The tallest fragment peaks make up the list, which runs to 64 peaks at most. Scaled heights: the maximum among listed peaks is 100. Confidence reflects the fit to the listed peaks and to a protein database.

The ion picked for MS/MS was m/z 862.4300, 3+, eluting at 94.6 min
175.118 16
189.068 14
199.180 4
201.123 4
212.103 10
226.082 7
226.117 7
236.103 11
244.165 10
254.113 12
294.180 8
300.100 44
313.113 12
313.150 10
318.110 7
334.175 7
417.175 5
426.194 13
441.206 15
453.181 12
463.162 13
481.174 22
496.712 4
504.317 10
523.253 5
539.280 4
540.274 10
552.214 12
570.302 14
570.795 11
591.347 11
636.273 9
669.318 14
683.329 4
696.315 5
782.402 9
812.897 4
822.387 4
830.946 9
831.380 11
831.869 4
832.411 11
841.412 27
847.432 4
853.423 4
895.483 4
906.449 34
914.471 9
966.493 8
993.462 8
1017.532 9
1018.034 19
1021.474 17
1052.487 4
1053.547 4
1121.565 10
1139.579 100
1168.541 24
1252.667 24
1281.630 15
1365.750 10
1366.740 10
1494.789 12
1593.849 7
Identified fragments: 212.103 is int(PN); 226.117 is int(PQ); 254.113 is b2-CH4SO; 294.180 is y2; 300.100 is b2-H2O; 313.150 is int(PNT); 318.110 is b2; 417.175 is b3-CH4SO; 441.206 is int(PNTQ); 453.181 is a3; 463.162 is b3-H2O; 481.174 is b3; 504.317 is y4; 540.274 is int(PNTQV); 552.214 is b4; 591.347 is y5; 636.273 is int(PQGHES); 669.318 is int(PNTQVE); 914.471 is y8; 1017.532 is y18(2+); 1018.034 is y18(2+) M+1; 1121.565 is y10-H2O; 1139.579 is y10; 1252.667 is y11; 1365.750 is y12; 1494.789 is y13; 1593.849 is y14
Rank 1: [Acetyl]-M[Oxidation]QYAPNTQVEILPQGHESPIFK (firm, 99%)
Mods: acetylation on the N-terminus and oxidation on M1
Error: +1.9 ppm
Explained intensity: 54%
Bonds covered: 12 of 21
Protein match: Macrophage-capping protein (CAPG, P40121)
Location: 320-341
Protein's organism: Homo sapiens
Residues whose order the peaks leave open: M1-Q2, P5-Q8, P13-Q14, G15-E17, P19-I20, F21-K22

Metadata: The sample originates from Homo sapiens. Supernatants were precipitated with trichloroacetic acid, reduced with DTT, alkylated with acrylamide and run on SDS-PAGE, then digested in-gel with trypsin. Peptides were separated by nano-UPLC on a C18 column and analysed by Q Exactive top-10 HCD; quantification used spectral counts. Experimental condition: material: monocyte culture supernatant (secretome); method: SDS-PAGE in-gel digest, nanoLC-MS/MS Q Exactive HCD, label-free. The proteins underwent trypsin digestion. Method used for fragmentation: HCD.